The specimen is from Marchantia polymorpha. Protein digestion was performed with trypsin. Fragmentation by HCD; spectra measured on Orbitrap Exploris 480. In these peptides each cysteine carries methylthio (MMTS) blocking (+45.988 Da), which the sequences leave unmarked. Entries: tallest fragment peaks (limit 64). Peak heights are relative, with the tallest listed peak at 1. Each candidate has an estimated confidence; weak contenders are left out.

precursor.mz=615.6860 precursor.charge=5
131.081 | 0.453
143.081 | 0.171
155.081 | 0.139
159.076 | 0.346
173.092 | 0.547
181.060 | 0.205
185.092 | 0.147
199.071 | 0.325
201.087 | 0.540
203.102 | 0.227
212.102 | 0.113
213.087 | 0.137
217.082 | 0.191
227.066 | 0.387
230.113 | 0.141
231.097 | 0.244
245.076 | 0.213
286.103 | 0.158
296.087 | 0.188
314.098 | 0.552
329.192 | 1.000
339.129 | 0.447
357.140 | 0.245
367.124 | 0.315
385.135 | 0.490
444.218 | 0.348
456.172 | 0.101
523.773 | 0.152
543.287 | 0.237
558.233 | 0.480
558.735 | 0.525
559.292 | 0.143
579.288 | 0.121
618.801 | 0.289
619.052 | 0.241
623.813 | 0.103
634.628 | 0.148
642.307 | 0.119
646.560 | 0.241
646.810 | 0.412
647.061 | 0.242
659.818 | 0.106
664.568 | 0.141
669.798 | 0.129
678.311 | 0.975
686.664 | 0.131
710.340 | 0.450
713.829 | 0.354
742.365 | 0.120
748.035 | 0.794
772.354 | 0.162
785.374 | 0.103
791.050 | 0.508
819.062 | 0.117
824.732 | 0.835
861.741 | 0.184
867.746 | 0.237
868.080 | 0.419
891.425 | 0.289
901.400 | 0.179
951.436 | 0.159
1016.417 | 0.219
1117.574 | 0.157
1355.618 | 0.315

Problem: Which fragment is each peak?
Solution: y3 = 329.192, y4 = 444.218, y5 = 543.287, y7 = 772.354, y8 = 901.400, y9 = 1016.417, y12 = 1355.618, y12^2 = 678.311, y13^2 = 713.829, y18^2 = 951.436, y18^3 = 634.628, y19^3 = 686.664, y20^3 = 710.340, y21^3 = 748.035, y22^3 = 791.050, y23^3 = 824.732, y24^3 = 867.746, y25^3 = 891.425, b2 = 245.076, y12-17^2 = 669.798, b2-18 = 227.066, b3-18 = 314.098, b4-18 = 385.135, b5-18 = 456.172, a2 = 217.082, int(SA-28) = 131.081, int(AA) = 143.081, int(PG) = 155.081, int(SA) = 159.076, int(AE-28) = 173.092, int(AE) = 201.087, int(ET-28) = 203.102, int(PN) = 212.102, int(ET-18) = 213.087, int(SAA) = 230.113, int(ET) = 231.097, y24^3 13C = 868.080

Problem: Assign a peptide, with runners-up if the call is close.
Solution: EDSAAETELARPPGSHAPNKDENDVDGPR, high, 99%